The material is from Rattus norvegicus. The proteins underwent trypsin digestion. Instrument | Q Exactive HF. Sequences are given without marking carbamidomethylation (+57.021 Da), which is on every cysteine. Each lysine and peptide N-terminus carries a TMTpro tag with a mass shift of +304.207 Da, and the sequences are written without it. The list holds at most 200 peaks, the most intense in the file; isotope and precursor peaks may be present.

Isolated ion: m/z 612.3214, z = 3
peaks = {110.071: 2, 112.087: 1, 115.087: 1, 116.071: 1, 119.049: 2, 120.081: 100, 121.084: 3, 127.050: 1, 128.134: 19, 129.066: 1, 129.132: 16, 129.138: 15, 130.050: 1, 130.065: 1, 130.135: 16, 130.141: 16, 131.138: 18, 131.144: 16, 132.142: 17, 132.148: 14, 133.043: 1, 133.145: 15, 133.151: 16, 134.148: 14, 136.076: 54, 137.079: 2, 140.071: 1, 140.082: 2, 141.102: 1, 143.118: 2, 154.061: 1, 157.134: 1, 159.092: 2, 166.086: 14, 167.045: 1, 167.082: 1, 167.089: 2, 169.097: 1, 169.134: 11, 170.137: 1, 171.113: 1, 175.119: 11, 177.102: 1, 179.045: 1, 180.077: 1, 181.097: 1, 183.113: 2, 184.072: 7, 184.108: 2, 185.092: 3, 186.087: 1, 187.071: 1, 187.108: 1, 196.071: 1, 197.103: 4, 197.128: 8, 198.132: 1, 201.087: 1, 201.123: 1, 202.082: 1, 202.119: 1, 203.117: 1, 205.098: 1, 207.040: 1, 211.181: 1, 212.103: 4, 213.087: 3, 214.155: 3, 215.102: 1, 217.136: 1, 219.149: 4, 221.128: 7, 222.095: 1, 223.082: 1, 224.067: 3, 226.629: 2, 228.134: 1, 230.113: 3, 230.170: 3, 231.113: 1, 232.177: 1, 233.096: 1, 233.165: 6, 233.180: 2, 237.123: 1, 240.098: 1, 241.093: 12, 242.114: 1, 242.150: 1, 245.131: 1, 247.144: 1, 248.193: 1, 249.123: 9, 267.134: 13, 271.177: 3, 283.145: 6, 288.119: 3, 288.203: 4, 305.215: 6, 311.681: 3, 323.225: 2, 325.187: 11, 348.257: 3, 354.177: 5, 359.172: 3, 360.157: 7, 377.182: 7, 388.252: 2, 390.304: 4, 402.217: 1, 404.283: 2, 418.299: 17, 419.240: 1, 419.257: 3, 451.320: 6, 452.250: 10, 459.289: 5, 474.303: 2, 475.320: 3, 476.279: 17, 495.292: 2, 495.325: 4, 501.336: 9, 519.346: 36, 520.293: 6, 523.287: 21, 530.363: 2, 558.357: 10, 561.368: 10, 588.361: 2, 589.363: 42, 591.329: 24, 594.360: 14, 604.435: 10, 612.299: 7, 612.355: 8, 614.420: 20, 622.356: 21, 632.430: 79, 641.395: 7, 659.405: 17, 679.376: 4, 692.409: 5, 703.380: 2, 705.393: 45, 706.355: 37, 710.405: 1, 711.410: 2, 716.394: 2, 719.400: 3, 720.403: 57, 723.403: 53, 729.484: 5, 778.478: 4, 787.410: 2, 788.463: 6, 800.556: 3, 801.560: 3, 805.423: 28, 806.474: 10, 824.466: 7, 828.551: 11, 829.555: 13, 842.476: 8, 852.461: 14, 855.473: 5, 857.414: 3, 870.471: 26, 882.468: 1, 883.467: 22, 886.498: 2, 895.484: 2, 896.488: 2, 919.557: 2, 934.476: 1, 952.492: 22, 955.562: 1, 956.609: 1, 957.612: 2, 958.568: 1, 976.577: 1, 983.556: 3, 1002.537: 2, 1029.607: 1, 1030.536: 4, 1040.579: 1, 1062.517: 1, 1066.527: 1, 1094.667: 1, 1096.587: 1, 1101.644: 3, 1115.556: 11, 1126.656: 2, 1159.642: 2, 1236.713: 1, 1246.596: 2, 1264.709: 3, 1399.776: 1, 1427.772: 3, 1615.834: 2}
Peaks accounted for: 112.087 is imm. R-NH3, 120.081 is imm. F, 121.084 is imm. F M+1, 128.134 is tag reporter, 129.132 is tag reporter, 129.138 is tag reporter, 130.135 is tag reporter, 130.141 is tag reporter, 131.138 is tag reporter, 131.144 is tag reporter, 132.142 is tag reporter, 132.148 is tag reporter, 133.145 is tag reporter, 133.151 is tag reporter, 134.148 is tag reporter, 136.076 is imm. Y, 137.079 is imm. Y M+1, 175.119 is y(1), 271.177 is y(2)-NH3, 288.119 is internal-DAT, 288.203 is y(2), 305.215 is whole tag, 402.217 is y(3)-NH3, 419.240 is y(3), 419.257 is b(1), 476.279 is b(2), 520.293 is y(4), 561.368 is a(3), 589.363 is b(3), 591.329 is y(5), 692.409 is a(4), 703.380 is b(4)-NH3, 706.355 is y(6), 720.403 is b(4), 787.410 is y(7)-H2O, 805.423 is y(7), 855.473 is a(5), 883.467 is b(5), 934.476 is y(8)-H2O, 952.492 is y(8), 1002.537 is a(6), 1030.536 is b(6), 1115.556 is y(9), 1246.596 is y(10)
Assignment: NGLMYFVDATMIR
Confidence in the match: 0.99
Also possible: n/a
Intensity explained: 46%; Organism: Rattus norvegicus; Precursor neutral mass: 1833.942 Da; Order taken from the database: none